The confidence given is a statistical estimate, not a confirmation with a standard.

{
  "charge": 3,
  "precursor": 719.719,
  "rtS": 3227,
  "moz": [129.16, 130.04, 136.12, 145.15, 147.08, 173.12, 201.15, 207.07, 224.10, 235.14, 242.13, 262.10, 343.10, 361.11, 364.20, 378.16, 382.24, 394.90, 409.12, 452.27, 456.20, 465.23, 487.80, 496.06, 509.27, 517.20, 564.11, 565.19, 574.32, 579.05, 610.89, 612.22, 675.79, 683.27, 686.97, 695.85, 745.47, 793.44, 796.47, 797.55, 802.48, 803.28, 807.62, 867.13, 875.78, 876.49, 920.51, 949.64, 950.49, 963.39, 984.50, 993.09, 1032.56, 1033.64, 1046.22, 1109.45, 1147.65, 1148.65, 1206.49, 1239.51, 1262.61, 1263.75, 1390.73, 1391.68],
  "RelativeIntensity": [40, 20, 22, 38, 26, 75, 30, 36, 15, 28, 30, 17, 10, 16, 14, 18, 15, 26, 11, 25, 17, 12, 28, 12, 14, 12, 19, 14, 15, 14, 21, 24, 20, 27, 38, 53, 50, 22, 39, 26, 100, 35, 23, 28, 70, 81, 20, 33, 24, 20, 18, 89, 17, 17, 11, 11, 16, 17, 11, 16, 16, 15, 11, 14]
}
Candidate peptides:
1) ATSFFNVQDDHVIARPLVK, secure
Mods: none; Molecular formula: C98H153N27O28; Theoretical neutral mass: 2156.1378 Da; Share of listed intensity explained: 50%; Backbone bonds with an ion: 13 of 18; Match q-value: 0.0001; Order not fixed by the main ion series: A1-T2, Q8-D9, H11-V12, P16-V18
Ions assigned:
* 129.16 = y1-H2O
* 145.15 = a2
* 147.08 = y1
* 173.12 = b2
* 242.13 = b3-H2O
* 456.20 = y4
* 517.20 = y9(2+)
* 574.32 = y10(2+)
* 612.22 = y5
* 683.27 = y6
* 686.97 = y12-H2O(2+)
* 695.85 = y12(2+)
* 745.47 = y13(2+)
* 793.44 = y14-H2O(2+)
* 796.47 = y7
* 802.48 = y14(2+)
* 875.78 = y15(2+)
* 949.64 = y16(2+)
* 993.09 = y17(2+)
* 1032.56 = y9
* 1147.65 = y10
* 1262.61 = y11 or b11
* 1390.73 = y12

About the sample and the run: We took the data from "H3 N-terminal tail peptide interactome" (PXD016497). The biological material was derived from Xenopus laevis. Recorded for this sample: material: egg extract; extract: biotinylated H3.3 N-terminal tail peptide pull-down, streptavidin beads. Enzymatic digestion was performed using trypsin. Spectra from Orbitrap Fusion, fragmentation method HCD. Fragment m/z values are accurate only to about 0.5.